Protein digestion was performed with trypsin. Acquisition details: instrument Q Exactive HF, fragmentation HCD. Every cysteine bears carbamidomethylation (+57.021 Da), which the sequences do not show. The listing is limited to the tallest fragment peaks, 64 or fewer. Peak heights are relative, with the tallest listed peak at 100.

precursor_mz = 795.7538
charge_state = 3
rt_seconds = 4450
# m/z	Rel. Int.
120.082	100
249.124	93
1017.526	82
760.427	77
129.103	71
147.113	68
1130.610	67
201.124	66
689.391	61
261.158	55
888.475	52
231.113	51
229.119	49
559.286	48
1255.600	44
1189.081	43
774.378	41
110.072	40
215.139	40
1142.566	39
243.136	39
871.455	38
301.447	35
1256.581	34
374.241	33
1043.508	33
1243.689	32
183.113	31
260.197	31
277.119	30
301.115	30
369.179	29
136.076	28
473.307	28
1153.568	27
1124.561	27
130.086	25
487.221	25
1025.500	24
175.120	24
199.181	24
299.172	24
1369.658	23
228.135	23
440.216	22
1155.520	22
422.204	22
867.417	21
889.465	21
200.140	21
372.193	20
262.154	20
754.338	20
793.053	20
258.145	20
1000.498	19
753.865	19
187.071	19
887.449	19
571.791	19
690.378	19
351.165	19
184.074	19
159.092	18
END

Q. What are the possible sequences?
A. EVGTAIDQATGVILEQATDVLNK - 99%

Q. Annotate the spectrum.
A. 147.11 y1 | 261.16 y2 | 374.24 y3 | 473.31 y4 | 689.39 y6 | 760.43 y7 | 888.48 y8 | 1017.53 y9 | 1130.61 y10 | 1243.69 y11 | 229.12 b2 | 1043.51 b11 | 1142.57 b12 | 129.10 y1-H2O | 130.09 y1-NH3 | 871.46 y8-NH3 | 1000.50 y9-NH3 | 369.18 b4-H2O | 440.22 b5-H2O | 867.42 b9-H2O | 1025.50 b11-H2O | 1124.56 b12-H2O | 201.12 a2 | 258.15 a3 | 200.14 int. LN-CO | 215.14 int. LE-CO | 228.14 int. LN | 243.14 int. LE

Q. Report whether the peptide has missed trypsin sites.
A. No, none.

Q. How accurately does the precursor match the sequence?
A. A theoretical m/z of 795.7551 puts the error at -1.6 ppm.

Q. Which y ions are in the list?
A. y1, y2, y3, y4, y6, y7, y8, y9, y10 and y11.